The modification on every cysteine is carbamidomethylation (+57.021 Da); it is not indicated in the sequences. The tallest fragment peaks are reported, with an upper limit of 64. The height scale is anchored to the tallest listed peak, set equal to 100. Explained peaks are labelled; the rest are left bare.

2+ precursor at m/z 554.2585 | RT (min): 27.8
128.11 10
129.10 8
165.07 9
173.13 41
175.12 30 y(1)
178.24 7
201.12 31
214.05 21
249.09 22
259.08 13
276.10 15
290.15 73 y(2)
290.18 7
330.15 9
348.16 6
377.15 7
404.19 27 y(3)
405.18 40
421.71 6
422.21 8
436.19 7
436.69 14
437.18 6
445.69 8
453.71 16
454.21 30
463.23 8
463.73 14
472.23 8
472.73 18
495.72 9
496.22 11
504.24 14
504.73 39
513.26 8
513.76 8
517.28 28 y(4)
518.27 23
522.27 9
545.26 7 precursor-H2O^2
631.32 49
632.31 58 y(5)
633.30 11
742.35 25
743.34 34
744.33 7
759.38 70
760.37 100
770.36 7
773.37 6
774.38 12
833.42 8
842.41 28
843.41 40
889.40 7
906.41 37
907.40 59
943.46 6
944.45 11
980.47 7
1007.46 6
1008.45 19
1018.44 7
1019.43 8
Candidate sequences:
* KEMSDLNDR | firm, 98%
Modifications: none
Chemical formula: C43H74N14O18S
Theoretical neutral mass: 1106.5026 Da
Error: -0.2 ppm
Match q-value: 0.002

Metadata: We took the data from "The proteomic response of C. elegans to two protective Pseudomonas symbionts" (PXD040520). Sample origin: Caenorhabditis elegans. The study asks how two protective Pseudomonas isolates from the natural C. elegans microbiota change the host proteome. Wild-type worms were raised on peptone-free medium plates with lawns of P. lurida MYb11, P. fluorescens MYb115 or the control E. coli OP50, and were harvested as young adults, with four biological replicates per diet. Experimental condition: material: whole body; genotype: wild type; treatment: Escherichia coli OP50 (control); time: 12 h post L4 (young adult); medium: peptone-free medium plates. Protein cleavage by trypsin. MS/MS on Orbitrap Fusion Lumos, fragmentation by HCD.